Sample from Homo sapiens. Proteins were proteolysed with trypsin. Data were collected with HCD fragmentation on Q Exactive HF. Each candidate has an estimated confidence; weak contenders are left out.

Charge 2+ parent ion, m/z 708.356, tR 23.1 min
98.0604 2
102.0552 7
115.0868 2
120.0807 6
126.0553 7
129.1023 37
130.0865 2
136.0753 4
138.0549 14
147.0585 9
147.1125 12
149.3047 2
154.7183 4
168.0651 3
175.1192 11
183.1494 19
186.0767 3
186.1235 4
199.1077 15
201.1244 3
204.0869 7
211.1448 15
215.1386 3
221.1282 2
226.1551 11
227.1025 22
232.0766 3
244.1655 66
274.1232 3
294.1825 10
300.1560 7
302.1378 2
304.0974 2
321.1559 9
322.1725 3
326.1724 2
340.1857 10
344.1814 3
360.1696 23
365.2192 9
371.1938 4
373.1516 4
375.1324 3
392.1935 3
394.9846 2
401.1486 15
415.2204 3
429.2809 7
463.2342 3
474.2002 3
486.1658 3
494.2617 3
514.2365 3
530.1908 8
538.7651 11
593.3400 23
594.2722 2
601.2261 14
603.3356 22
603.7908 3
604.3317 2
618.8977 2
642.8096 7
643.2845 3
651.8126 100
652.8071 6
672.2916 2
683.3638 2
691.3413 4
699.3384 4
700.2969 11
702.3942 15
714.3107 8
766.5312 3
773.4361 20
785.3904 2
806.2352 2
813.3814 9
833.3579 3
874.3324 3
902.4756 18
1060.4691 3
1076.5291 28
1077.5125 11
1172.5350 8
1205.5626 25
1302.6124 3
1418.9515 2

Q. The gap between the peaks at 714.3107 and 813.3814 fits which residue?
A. gap=99.0707; residue=valine (V); residue mass=99.0684

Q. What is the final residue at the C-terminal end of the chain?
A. Lysine (K)

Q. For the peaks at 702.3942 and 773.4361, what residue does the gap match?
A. With a residue mass of 71.0371, alanine (A) matches the gap of 71.0419.

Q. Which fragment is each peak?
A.
y1 147.11
y2 244.17
y4 429.28
y5 603.34
y6 702.39
y7 773.44
y8 902.48
y9 1076.53
y9++ 538.77
y10 1205.56
y11 1302.61
y11++ 651.81
b2 211.14
b3 340.19
b4 514.24
b5 643.28
b6 714.31
b7 813.38
b10 1172.54
y1-H2O 129.10
y1-NH3 130.09
y2-H2O 226.16
y10-H2O++ 594.27
y11-H2O++ 642.81
b3-H2O 322.17
a2 183.15
a7 785.39
parent-H2O++ 699.34
int. GK 186.12
int. PE-CO 199.11
int. PE 227.10
int. C(pam)G 232.08
int. VC(pam) 274.12
int. EAV 300.16
int. EC(pam) 304.10
int. C(pam)GK 360.17
int. C(pam)EA 375.13
int. PEC(pam) 401.15
int. C(pam)EAV 474.20
int. PEC(pam)E 530.19
int. PEC(pam)EA 601.23
int. PEC(pam)EAV 700.30
imm. E 102.06

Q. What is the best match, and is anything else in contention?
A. LPEC(pam)EAVC(pam)GKPK
Assignment confidence: 99%
Could also be: none

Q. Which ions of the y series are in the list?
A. y1, y2, y4, y5, y6, y7, y8, y9, y10 and y11.

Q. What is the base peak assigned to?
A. Assignment for m/z 651.8126: y11++, i.e. the last 11 residues (PECEAVCGKPK), charge 2+.

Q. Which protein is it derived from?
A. Haptoglobin (HP, P00738), residues 142 to 153; the same sequence is also encoded elsewhere (other genes: 1).

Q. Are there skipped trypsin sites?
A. No missed cleavages.